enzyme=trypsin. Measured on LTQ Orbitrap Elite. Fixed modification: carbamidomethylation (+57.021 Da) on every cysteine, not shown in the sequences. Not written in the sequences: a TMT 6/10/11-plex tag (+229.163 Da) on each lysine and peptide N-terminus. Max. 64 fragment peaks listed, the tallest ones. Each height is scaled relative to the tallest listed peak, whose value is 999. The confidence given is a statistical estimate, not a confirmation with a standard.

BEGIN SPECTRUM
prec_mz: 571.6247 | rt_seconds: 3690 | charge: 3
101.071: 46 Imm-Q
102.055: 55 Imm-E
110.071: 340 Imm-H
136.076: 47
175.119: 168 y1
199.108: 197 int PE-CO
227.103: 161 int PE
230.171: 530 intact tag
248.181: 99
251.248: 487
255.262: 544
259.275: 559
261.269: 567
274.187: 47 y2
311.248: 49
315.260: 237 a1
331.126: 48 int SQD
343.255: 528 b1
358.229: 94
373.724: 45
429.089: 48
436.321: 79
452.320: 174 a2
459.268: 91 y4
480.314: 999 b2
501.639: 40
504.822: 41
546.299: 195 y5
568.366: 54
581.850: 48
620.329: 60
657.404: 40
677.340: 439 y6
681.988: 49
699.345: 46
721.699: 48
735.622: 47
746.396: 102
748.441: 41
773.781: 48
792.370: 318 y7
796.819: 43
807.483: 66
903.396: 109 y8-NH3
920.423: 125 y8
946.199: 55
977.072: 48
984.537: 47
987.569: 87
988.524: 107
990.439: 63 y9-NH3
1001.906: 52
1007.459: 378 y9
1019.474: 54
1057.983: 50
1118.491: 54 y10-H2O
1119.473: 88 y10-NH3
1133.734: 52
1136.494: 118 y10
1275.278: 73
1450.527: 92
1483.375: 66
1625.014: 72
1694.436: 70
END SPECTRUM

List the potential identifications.
IHPESQDMSANVR - 0.99

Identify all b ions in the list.
b1 and b2.

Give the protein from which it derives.
Vacuolar protein sorting-associated protein 13A/C (MGAL_10B070249, A0A8B6GML2), residues 1594 to 1606; number of other genes with the same peptide: 2.